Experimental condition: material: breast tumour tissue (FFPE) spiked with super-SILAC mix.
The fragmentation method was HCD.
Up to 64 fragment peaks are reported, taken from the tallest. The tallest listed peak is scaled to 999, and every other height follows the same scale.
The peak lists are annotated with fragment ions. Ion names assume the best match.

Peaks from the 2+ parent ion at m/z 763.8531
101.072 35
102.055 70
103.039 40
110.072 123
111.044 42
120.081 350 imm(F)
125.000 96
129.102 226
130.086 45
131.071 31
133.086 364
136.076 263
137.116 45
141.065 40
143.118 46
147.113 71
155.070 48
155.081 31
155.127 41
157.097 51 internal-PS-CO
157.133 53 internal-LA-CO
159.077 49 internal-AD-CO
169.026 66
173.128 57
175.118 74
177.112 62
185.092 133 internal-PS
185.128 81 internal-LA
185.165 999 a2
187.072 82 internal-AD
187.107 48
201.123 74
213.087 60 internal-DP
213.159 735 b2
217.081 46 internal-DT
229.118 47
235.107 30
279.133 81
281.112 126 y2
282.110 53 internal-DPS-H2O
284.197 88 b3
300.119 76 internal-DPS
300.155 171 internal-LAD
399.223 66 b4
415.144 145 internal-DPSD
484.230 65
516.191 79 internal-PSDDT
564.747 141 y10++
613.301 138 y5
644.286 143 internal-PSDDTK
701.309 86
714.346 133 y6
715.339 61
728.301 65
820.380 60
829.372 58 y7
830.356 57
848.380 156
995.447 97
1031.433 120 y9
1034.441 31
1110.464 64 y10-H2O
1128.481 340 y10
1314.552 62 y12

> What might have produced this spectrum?
VLADPSDDTKGFFD
Confidence in the match: secure
Also possible: none close

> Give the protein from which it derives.
Plectin (PLEC, Q15149), residues 2979 to 2992; it is shared, with other genes numbering 1.

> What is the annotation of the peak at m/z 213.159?
The peak at m/z 213.159 is the ion b2, which here means the first 2 residues (VL), charge 1+.

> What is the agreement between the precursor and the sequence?
By calculation the m/z is 763.8541, which means an error of -1.3 ppm.